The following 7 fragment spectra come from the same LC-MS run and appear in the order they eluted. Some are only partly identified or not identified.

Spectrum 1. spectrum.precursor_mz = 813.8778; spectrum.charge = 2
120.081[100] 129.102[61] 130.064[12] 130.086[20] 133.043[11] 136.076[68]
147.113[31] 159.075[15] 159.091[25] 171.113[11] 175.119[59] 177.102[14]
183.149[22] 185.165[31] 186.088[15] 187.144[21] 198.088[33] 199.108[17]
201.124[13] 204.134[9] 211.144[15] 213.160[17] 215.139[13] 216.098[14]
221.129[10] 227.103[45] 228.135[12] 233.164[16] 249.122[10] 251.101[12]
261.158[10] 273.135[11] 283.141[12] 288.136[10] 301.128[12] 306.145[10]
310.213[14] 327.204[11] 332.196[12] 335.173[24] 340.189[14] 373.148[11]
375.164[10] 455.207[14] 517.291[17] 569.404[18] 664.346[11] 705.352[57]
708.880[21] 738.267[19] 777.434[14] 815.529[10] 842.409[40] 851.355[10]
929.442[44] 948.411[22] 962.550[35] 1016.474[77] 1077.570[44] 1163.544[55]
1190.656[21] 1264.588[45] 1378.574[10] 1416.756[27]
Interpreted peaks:
175.119 y1
517.291 y4
705.352 y6
842.409 y7
929.442 y8
1016.474 y9
1163.544 y10
1264.588 y11
159.075 b2
216.098 b3
198.088 b3-18
288.136 internal GFT-18
306.145 internal GFT
120.081 imm F
159.091 imm W
Rank 1: ASGFTFSSHGMGWVR
Reliability: likely, 75%

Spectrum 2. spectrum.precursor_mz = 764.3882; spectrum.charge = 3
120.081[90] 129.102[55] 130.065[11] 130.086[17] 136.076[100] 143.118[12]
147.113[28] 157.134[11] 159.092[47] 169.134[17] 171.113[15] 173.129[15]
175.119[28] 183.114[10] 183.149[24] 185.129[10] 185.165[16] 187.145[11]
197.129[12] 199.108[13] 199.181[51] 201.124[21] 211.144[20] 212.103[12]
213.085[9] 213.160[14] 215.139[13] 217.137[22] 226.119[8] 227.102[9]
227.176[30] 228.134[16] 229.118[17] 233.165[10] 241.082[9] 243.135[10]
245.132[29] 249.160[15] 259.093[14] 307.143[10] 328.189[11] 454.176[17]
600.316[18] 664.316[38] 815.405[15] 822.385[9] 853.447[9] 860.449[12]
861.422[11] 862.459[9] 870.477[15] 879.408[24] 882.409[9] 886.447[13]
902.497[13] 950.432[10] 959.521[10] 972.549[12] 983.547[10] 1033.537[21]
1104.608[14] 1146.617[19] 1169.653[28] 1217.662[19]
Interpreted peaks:
147.113 y1
307.143 y2
454.176 y3
664.316 y5
822.385 y7
879.408 y8
950.432 y9
227.176 b2
870.477 b7
983.547 b8
129.102 y1-18
130.086 y1-17
600.316 y5-64
815.405 y8-64
886.447 y9-64
853.447 b7-17
199.181 a2
159.092 imm W
Rank 1: LIWNTIEIVEEAGGTPIM(ox)C(cam)K picked at isotope +1
Reliability: confident, 99%

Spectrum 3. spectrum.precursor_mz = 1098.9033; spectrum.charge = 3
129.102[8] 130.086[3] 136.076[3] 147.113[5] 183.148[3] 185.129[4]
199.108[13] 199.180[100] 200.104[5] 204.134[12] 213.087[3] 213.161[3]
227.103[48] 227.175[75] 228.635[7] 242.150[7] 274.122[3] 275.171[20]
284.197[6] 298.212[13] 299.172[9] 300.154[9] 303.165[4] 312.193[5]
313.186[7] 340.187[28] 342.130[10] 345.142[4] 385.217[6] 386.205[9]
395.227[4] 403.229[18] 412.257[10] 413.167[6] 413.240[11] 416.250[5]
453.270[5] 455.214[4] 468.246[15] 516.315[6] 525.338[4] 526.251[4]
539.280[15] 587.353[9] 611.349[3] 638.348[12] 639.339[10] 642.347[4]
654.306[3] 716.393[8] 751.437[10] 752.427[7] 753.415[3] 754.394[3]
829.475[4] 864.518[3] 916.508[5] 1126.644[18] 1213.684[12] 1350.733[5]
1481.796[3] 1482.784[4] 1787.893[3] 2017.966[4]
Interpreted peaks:
147.113 y1
204.134 y2
275.171 y3
403.229 y4
516.315 y5
587.353 y6
716.393 y7
829.475 y8
916.508 y9
1126.644 y11
1213.684 y12
1350.733 y13
1481.796 y14
227.175 b2
298.212 b3
413.240 b4
639.339 b6
752.427 b7
129.102 y1-18
130.086 y1-17
385.217 y4-18
386.205 y4-17
395.227 b4-18
199.180 a2
185.129 internal LA
199.108 internal PE-28
200.104 internal QA
213.087 internal DP
213.161 internal VL
227.103 internal PE
242.150 internal IQ
274.122 internal IC(cam)
284.197 internal AVL
299.172 internal QAV
300.154 internal LAD
313.186 internal IQA
340.187 internal PEI
342.130 internal DPE
412.257 internal IQAV
413.167 internal ADPE
455.214 internal DPEI
468.246 internal PEIQ
539.280 internal PEIQA
638.348 internal PEIQAV
Rank 1: ILADPEIQAVLIC(cam)ASTDMHSPLSIEAIQAGK picked at isotope +3
Reliability: probable, 90%
Other possibilities: ILADPEIQ(deam)AVLIC(cam)ASTDMHSPLSIEAIQAGK picked at isotope +2 (unlikely, 10%)
The 1 Da shift has two readings: isotope or deamidation.

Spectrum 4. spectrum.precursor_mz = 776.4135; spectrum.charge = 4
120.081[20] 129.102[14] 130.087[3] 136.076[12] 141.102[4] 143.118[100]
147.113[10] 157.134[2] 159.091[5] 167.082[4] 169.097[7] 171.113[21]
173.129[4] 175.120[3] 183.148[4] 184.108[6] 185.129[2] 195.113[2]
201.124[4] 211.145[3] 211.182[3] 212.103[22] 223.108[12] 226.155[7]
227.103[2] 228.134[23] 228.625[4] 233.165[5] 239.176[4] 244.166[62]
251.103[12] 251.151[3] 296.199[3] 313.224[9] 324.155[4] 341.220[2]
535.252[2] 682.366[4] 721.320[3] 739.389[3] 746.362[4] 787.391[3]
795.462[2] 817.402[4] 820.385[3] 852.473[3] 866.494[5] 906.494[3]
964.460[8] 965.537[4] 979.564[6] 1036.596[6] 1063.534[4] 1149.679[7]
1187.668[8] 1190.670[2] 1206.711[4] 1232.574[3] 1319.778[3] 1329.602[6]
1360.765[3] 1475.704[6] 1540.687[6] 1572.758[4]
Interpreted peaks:
147.113 y1
244.166 y2
746.362 y6
817.402 y7
964.460 y8
1063.534 y9
1475.704 y12
1572.758 y13
171.113 b2
228.134 b3
341.220 b4
1206.711 b12
1319.778 b13
129.102 y1-18
130.087 y1-17
226.155 y2-18
1232.574 y10-17
143.118 a2
313.224 a4
157.134 internal LA-28
183.148 internal LP-28
184.108 internal PN-28
185.129 internal LA
195.113 internal PP
211.145 internal LP
212.103 internal PN
227.103 internal PE
251.151 internal HL
324.155 internal PPE
535.252 internal PNPPE
120.081 imm F
159.091 imm W
Rank 1: GIGLGFVQHLLALPNPPEWVFAGC(cam)RD(me)PK
Reliability: unlikely, 25%
Other possibilities: GIGLGFVQHLLALPNPPEWVFAGC(cam)R(me)DPK (unlikely, 10%)
These differ only in where the modification sits.

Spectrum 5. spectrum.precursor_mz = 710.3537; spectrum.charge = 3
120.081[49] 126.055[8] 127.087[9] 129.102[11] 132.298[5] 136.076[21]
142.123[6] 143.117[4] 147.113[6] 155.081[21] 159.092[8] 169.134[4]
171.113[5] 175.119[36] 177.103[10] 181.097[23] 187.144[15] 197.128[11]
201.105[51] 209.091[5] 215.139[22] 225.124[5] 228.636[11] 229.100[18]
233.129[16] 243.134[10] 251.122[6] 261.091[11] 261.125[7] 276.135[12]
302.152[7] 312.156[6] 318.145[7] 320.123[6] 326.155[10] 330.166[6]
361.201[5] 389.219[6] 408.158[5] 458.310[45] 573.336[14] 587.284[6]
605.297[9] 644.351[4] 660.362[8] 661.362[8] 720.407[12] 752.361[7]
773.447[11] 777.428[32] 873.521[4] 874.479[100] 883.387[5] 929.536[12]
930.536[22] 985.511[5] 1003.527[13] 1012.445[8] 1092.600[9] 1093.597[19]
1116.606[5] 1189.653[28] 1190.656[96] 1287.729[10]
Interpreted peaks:
175.119 y1
458.310 y4
573.336 y5
720.407 y6
777.428 y7
389.219 y7^2+
874.479 y8
1003.527 y9
1116.606 y10
215.139 b2
330.166 b3
605.297 b6
752.361 b7
1012.445 b9
985.511 y9-18
197.128 b2-18
312.156 b3-18
587.284 b6-18
187.144 a2
127.087 internal PG-28
143.117 internal GL-28
155.081 internal PG
171.113 internal GL
225.124 internal EI-18
243.134 internal EI
261.091 internal ME
276.135 internal FGA
302.152 internal PGF
320.123 internal DFG
408.158 internal FME
120.081 imm F
Rank 1: LTDFGAFMEIEPGFDGLIR picked at isotope +1
Reliability: confident, 99%

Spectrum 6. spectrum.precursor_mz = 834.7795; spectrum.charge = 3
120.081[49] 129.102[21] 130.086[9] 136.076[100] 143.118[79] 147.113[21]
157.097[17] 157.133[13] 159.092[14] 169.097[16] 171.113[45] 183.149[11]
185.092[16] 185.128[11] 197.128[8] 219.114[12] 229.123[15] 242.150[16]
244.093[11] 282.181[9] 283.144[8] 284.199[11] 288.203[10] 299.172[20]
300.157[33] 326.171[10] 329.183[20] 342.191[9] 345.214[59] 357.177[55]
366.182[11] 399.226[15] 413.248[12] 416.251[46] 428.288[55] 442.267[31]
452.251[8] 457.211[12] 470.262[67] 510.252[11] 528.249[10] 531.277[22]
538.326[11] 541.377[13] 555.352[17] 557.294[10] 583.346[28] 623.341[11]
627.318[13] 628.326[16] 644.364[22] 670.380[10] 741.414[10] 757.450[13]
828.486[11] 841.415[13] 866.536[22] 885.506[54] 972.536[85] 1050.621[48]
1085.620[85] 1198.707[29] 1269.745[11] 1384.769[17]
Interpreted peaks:
147.113 y1
428.288 y4
541.377 y5
866.536 y8
1050.621 y10
171.113 b2
299.172 b3
129.102 y1-18
130.086 y1-17
143.118 a2
282.181 internal IPA
300.157 internal LDA
326.171 internal PLD
399.226 internal LDAV
457.211 internal PMLD
528.249 internal PMLDA
623.341 internal PSPLDI
627.318 internal PMLDAV
136.076 imm Y
628.326 internal PMLDAV M+1
Rank 1: GIQPMLDAVVDYM(ox)PSPLDIPAIK picked at isotope +3
Reliability: possible, 45%
Other possibilities: GIQPM(ox)LDAVVDYMPSPLDIPAIK picked at isotope +3 (unlikely, 30%); GIQ(deam)PMLDAVVDYM(ox)PSPLDIPAIK picked at isotope +2 (unlikely, 10%)

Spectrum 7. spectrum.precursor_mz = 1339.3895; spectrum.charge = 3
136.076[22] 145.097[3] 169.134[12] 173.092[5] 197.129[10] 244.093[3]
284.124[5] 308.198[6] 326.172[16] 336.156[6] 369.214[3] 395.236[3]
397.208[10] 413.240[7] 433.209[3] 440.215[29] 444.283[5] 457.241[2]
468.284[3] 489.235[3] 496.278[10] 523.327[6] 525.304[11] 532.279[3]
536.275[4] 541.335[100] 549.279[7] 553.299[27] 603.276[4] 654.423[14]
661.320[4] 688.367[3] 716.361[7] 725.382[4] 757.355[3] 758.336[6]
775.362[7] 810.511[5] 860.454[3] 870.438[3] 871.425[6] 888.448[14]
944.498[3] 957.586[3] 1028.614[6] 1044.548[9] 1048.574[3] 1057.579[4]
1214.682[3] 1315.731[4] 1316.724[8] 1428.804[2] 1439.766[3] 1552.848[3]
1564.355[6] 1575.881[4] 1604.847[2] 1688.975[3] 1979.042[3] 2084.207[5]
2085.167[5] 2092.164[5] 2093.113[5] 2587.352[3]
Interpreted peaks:
444.283 y4
541.335 y5
654.423 y6
810.511 y8
957.586 y9
1028.614 y10
1214.682 y12
1315.731 y13
1428.804 y14
1575.881 y15
1688.975 y16
2084.207 y20
1316.724 y26^2+
1564.355 y31^2+
173.092 b2
336.156 b3
433.209 b4
532.279 b5
661.320 b6
775.362 b7
888.448 b8
2587.352 b25
523.327 y5-18
757.355 b7-18
758.336 b7-17
870.438 b8-18
871.425 b8-17
145.097 a2
860.454 a8
169.134 internal PV-28
197.129 internal PV
244.093 internal EN
284.124 internal PDA
308.198 internal LPP
326.172 internal PVE
397.208 internal IPDA
440.215 internal PVEN
489.235 internal YPVE
496.278 internal PDALV
549.279 internal PSIGGH
553.299 internal PVENI
136.076 imm Y
Rank 1: TAYPVENIPDALVPSIGGHPNAIIFLTADAFGVLPPISK picked at isotope +1
Reliability: confident, 99%

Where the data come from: The digestion used trypsin. Instrument: Q Exactive HF; fragmentation: HCD.